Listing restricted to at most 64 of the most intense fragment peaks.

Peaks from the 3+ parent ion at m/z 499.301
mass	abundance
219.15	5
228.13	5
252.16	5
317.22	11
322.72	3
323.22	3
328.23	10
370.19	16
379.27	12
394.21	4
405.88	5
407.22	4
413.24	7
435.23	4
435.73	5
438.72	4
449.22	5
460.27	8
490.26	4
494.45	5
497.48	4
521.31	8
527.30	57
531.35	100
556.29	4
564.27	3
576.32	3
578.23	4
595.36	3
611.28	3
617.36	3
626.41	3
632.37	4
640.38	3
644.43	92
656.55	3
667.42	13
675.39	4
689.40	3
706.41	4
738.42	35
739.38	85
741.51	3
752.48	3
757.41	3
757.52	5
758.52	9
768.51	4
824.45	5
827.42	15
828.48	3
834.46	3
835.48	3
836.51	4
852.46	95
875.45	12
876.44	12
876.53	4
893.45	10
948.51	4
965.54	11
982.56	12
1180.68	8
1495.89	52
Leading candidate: YLHIPDIIK[hydroxyisobutyryl]VAK
Reliability: fairly high, 90%
Also possible: none found
Molecular formula: C72H118N16O18; Matched intensity: 65%; Cleavages seen: 6 of 11; Precursor neutral mass: 1494.881 Da; Peptide ends: one end was not made by the enzyme; Order not fixed by the main ion series: Y1-I4, P5-D6, V10-A11
Labelled peaks: 531.35 is y(4), 852.46 is b(7), 644.43 is y(5), 739.38 is b(6), 527.30 is b(4), 1495.89 is precursor, 370.19 is b(6)(2+), 379.27 is y(6)(2+), 317.22 is y(3), 965.54 is b(8), 328.23 is int(IK[hydroxyisobutyryl]), 757.52 is y(6), 675.39 is b(11)(2+), 834.46 is b(7)-18, 322.72 is y(5)(2+)

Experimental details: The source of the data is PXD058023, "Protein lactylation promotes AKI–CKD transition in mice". The sample analysed here came from Mus musculus. The sample: material: kidney. Enzymatic digestion was performed using trypsin. Mass spectrometer: timsTOF Pro. Fragments with a clear isotope pattern were recalculated as singly charged ions.